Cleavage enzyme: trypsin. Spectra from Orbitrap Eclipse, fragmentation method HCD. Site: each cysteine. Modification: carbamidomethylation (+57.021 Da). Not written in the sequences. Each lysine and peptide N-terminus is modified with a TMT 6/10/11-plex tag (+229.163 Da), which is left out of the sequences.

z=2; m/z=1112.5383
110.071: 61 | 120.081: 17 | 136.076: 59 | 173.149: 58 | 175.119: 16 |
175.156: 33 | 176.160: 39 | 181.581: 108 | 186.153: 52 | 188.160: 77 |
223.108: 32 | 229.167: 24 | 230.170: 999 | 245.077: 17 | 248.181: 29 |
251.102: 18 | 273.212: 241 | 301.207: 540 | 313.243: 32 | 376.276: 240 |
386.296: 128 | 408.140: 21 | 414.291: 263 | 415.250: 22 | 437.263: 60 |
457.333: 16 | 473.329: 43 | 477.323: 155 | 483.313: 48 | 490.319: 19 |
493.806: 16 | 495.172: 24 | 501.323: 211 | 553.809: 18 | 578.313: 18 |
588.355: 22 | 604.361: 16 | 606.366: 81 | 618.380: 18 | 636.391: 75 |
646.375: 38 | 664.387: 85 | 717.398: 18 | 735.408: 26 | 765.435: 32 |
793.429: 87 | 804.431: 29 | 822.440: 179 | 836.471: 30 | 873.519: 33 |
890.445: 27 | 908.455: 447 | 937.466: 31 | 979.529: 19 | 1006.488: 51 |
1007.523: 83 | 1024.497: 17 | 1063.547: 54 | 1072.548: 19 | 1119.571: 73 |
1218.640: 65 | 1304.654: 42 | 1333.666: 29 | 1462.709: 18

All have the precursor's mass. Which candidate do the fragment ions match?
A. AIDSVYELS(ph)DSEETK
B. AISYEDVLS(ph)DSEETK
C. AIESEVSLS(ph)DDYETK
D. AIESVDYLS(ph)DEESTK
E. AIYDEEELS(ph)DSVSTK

Choice B, AISYEDVLS(ph)DSEETK. b and y ions that find a matching peak: 9 for A, 13 for B, 5 for C, 7 for D and 4 for E.

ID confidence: 99%
What each peak is:
| m/z | ion |
|---|---|
| 136.076 | immonium Y |
| 223.108 | SY-CO internal |
| 230.170 | intact tag |
| 245.077 | ED internal |
| 251.102 | SY internal |
| 273.212 | a_1 |
| 301.207 | b_1 |
| 376.276 | y_1 |
| 386.296 | a_2 |
| 408.140 | YED internal |
| 414.291 | b_2 |
| 473.329 | a_3 |
| 477.323 | y_2 |
| 483.313 | b_3-H2O |
| 495.172 | SYED internal |
| 501.323 | b_3 |
| 588.355 | y_3-H2O |
| 606.366 | y_3 |
| 636.391 | a_4 |
| 646.375 | b_4-H2O |
| 664.387 | b_4 |
| 717.398 | y_4-H2O |
| 735.408 | y_4 |
| 765.435 | a_5 |
| 793.429 | b_5 |
| 804.431 | y_5-H2O |
| 822.440 | y_5 |
| 890.445 | b_6-H2O |
| 908.455 | b_6 |
| 937.466 | y_6 |
| 979.529 | a_7 |
| 1006.488 | y_7-H3PO4 |
| 1007.523 | b_7 |
| 1063.547 | prec-H3PO4++ |
| 1119.571 | y_8-H3PO4 |
| 1218.640 | y_9-H3PO4 |
| 1304.654 | b_10-H3PO4 |
| 1333.666 | y_10-H3PO4 |
| 1462.709 | y_11-H3PO4 |